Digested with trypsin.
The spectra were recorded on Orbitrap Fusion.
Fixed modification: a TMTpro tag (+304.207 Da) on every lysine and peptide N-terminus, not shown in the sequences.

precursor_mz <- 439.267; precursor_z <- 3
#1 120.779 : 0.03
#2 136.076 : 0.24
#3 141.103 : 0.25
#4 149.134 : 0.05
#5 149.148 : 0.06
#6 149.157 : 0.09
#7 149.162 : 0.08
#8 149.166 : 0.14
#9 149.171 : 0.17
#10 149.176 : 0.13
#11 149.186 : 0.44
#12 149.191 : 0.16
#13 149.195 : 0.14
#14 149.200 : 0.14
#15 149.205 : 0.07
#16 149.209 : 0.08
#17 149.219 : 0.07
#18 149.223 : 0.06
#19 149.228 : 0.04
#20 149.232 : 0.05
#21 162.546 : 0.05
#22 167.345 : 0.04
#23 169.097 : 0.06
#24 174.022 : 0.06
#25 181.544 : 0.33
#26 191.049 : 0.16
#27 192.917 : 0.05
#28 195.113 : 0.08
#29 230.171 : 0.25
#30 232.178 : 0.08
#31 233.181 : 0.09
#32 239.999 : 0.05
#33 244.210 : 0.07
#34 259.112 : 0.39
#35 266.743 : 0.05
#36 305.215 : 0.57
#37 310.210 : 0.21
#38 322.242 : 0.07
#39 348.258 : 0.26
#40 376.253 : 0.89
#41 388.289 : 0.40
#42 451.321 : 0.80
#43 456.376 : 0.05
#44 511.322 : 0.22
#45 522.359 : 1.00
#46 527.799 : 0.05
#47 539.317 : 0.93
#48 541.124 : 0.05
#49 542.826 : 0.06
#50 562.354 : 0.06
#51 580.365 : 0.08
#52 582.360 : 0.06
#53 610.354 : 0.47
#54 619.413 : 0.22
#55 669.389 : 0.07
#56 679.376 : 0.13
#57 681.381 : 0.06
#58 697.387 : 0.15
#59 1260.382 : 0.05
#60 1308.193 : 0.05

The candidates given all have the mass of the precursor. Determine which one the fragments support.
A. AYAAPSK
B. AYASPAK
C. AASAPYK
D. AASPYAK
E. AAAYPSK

Answer: B
The b and y ions that match come to 5 for A, 8 for B, 2 for C, 3 for D and 3 for E.

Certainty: secure, 98%
Matched peaks: [(451.32, "y1"), (522.36, "y2"), (619.41, "y3"), (310.21, "y3^2"), (376.25, "b1"), (539.32, "b2"), (610.35, "b3"), (697.39, "b4"), (679.38, "b4-H2O"), (348.26, "a1"), (511.32, "a2"), (582.36, "a3"), (669.39, "a4"), (141.10, "internal PA-CO"), (169.10, "internal PA"), (136.08, "immonium Y"), (305.22, "tag ion")]